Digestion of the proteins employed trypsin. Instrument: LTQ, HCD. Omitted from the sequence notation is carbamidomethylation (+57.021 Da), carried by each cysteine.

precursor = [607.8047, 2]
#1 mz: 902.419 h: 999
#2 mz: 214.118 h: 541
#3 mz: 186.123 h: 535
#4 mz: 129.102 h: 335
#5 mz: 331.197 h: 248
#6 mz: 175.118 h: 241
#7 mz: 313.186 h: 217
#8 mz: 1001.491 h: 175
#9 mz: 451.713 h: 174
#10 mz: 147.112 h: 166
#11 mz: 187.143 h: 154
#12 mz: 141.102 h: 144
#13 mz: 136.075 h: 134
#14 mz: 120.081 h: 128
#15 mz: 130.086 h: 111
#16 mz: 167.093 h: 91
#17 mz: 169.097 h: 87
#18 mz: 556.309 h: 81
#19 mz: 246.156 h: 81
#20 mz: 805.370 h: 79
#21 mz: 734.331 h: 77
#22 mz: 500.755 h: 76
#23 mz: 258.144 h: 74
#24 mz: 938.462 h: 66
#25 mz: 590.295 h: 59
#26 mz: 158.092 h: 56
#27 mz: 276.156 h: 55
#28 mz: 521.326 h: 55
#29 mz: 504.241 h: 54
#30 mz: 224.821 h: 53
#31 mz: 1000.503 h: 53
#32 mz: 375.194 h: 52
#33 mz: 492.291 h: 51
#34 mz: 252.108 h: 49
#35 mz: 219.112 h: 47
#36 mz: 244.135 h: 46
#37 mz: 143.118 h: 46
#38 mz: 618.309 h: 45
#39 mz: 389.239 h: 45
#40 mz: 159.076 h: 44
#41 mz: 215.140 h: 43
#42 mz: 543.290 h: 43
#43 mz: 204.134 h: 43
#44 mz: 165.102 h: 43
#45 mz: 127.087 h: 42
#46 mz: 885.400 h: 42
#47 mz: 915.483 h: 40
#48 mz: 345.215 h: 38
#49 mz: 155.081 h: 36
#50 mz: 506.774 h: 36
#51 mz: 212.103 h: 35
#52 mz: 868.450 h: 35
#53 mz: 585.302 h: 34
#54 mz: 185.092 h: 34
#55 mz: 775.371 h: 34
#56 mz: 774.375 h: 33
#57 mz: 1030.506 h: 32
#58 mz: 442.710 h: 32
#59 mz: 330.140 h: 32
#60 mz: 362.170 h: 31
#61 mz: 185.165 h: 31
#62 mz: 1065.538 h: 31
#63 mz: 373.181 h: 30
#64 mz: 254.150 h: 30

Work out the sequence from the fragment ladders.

The precursor appears at m/z 607.8047 with charge 2+; its neutral mass is 1213.595 Da.

y series | from C-terminus | start H2O + H+ (19.018):
y1 175.118: +156.100 = R
y2 246.156: +71.038 = A
y3 375.194: +129.038 = E
y4 504.241: +129.047 = E
y6 734.331: +230.090 = a gap that may be E + T, or M + V (this step gives no order)
y7 805.370: +71.039 = A
y8 902.419: +97.049 = P
y9 1001.491: +99.072 = V
Delta (MH+ - last y): 213.11 = a gap that may be G + R, or N + V (this step gives no order)

Series: b; read from: N-terminus; start: a proton (1.007):
b2 214.118: +213.111 = a gap that may be G + R, or N + V (this step gives no order)
b3 313.186: +99.068 = V

These steps get as far as {213.111}VPA{230.090}EEAR, leaving the gaps open.

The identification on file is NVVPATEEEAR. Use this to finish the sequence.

NV weighs 213.111, for the gap of 213.111.
TE weighs 230.090, for the gap of 230.090.
The whole peptide comes to 1213.594 Da, against 1213.595 measured.

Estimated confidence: 99%
Explained peaks: 141.102 (int(PA-CO)) | 158.092 (y1-NH3) | 169.097 (int(PA)) | 175.118 (y1) | 186.123 (a2) | 214.118 (b2) | 246.156 (y2) | 313.186 (b3) | 375.194 (y3) | 442.710 (y8-H2O++) | 451.713 (y8++) | 504.241 (y4) | 734.331 (y6) | 805.370 (y7) | 885.400 (y8-NH3) | 902.419 (y8) | 1001.491 (y9)